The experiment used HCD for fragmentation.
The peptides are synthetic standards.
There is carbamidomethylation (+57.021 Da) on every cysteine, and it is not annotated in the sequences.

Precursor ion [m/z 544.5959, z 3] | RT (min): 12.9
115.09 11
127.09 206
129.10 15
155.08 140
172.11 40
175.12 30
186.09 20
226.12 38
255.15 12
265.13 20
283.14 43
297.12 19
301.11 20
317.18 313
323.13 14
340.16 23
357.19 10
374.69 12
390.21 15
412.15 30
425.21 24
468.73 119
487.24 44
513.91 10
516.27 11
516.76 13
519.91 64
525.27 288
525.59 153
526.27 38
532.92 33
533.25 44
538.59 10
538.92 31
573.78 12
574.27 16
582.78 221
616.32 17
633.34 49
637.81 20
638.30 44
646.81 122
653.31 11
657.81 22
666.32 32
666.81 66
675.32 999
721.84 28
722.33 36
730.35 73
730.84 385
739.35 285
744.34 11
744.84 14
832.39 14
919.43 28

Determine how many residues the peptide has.
Number of residues: 15.

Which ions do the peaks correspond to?
175.12 y1 +R, 390.21 y3 +TN, 633.34 y5 +SR, 317.18 y5^2, 374.69 y6^2 +D, 425.21 y7^2 +T, 468.73 y8^2 +S, 525.27 y9^2 +L, 582.78 y10^2 +D, 646.81 y11^2 +Q, 675.32 y12^2 +G, 739.35 y13^2 +Q, 525.59 y14^3 +P, 155.08 b2 +GP, 283.14 b3 +Q, 340.16 b4 +G, 616.32 y5-17, 832.39 y7-17, 919.43 y8-17, 516.27 y9-18^2, 516.76 y9-17^2, 573.78 y10-18^2, 574.27 y10-17^2, 637.81 y11-18^2, 638.30 y11-17^2, 666.32 y12-18^2, 666.81 y12-17^2, 730.84 y13-17^2, 265.13 b3-18, 323.13 b4-17, 127.09 a2, 255.15 a3, 538.59 parent-18^3, 538.92 parent-17^3, 186.09 internal QG, 226.12 internal PQ, 301.11 internal GQD

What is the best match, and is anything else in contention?
GPQGQDLSTDSRTNR
Estimated confidence: confident